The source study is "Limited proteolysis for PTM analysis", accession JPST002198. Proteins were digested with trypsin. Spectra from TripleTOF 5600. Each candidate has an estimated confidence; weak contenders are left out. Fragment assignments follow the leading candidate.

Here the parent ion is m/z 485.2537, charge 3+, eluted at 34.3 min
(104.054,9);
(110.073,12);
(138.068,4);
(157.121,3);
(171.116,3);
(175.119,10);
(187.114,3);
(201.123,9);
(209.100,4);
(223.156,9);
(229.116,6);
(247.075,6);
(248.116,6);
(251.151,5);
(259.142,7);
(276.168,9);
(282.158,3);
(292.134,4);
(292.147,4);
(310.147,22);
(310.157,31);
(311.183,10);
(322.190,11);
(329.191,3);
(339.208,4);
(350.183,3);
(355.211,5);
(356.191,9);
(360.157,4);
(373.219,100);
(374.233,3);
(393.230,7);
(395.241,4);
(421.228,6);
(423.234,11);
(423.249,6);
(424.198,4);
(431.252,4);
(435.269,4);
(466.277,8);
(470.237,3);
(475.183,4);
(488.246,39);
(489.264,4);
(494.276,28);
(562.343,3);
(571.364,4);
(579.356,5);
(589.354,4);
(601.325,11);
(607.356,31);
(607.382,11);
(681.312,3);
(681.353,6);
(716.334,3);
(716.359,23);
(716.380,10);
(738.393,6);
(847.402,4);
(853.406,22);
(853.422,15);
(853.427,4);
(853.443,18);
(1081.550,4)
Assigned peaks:
* 104.054 = imm M
* 110.073 = imm H
* 175.119 = y1
* 187.114 = y3^2
* 223.156 = int HI-28
* 247.075 = int MD
* 251.151 = int HI
* 259.142 = y2-17
* 276.168 = y2
* 282.158 = a3
* 310.147 = b3
* 322.190 = int AHI
* 355.211 = y3-18
* 356.191 = y3-17
* 360.157 = int LMD
* 373.219 = y3
* 395.241 = a4
* 423.234 = b4
* 424.198 = y7^2
* 435.269 = int HIAL
* 466.277 = a5
* 470.237 = y4-18
* 475.183 = int MDID
* 488.246 = y4
* 494.276 = b5
* 589.354 = b6-18
* 601.325 = y5
* 607.356 = b6
* 716.359 = y6
* 738.393 = b7
* 847.402 = y7
* 853.422 = b8
* 1081.550 = b10
Peptide call: TAHIALMDIDPTR, probability 99%
Mods: none
Formula: C62H104N18O20S
Monoisotopic mass: 1452.7395 Da
Precursor error: -0.2 ppm
Bond coverage: 10 of 12
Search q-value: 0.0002
Protein's organism: Escherichia coli
Order taken from the database: T1-H3